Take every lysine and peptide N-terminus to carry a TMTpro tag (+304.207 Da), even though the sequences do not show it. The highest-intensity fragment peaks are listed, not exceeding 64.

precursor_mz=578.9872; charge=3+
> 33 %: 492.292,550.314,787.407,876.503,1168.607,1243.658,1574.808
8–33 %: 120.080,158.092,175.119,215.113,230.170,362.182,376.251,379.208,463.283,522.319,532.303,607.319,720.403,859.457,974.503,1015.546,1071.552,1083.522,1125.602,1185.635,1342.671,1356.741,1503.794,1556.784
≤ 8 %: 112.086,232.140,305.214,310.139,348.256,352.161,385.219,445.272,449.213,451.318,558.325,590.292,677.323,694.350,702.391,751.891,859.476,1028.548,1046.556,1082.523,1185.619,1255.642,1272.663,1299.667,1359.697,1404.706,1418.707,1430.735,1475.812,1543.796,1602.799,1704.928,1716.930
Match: ASSPPDRIDIFGR (99%)
Mods: only the fixed ones
Share of listed intensity explained: 69%
Cleavages seen: 10 of 12
Protein's organism: Mus musculus
Precursor neutral mass: 1733.940 Da
Order taken from the database: P4-D6
Peak assignments: imm(R-NH3) 112.086, imm(F) 120.080, y1-NH3 158.092, y1 175.119, y2-NH3 215.113, y2 232.140, intact tag 305.214, int. PPD 310.139, a1 348.256, y3-NH3 362.182, b1 376.251, y3 379.208, int. DRI 385.219, b2-H2O 445.272, b2 463.283, y4 492.292, a3 522.319, b3-H2O 532.303, b3 550.314, y5-NH3 590.292, y5 607.319, int. PPDRID 694.350, y6-H2O 702.391, y6 720.403, y7-NH3 859.476, y7 876.503, y8-NH3 974.503, b7 1015.546, y9-NH3 1071.552, y10-NH3 1168.607, y10 1185.635, b9 1243.658, y11-NH3 1255.642, y11 1272.663, y12-NH3 1342.671, b10 1356.741, y12 1359.697, b12-NH3 1543.796

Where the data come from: Sample: Mus musculus. Sample details: strain: C57BL/6J; genotype: wild type; mixed in run: ages 6, 15, 24 and 30 months. The peptides result from digestion with trypsin. Note that the instrument was Orbitrap Fusion Lumos.